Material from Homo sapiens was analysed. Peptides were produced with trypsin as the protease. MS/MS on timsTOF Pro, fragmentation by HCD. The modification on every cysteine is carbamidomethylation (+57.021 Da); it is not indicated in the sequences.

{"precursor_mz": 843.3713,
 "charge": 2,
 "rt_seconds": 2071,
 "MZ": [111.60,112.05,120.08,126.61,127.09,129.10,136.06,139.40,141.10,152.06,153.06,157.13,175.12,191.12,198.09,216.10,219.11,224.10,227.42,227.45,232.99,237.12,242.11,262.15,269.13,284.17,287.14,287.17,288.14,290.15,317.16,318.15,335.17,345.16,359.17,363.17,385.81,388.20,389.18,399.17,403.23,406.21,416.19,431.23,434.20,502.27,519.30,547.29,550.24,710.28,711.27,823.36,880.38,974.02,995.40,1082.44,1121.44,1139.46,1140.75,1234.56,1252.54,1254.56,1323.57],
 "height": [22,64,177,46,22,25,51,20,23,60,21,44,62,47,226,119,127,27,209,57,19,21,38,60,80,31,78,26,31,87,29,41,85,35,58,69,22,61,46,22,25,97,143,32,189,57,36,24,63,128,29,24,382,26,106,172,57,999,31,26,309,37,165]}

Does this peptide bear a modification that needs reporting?
No, none to report.

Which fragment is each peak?
175.12  y1
262.15  y2
550.24  y4
710.28  y5
823.36  y6
880.38  y7
995.40  y8
1082.44  y9
1139.46  y10
1252.54  y11
1323.57  y12
216.10  b3
363.17  b4
434.20  b5
547.29  b6
1121.44  y10-H2O
198.09  b3-H2O
345.16  b4-H2O
416.19  b5-H2O
335.17  a4
406.21  a5
519.30  a6
191.12  AF-CO internal
219.11  AF internal
290.15  AFA internal
403.23  AFAI internal
120.08  imm. F

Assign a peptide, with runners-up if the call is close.
GSAFAIGSDGLCCQSR - very strong

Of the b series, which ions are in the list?
b3, b4, b5 and b6.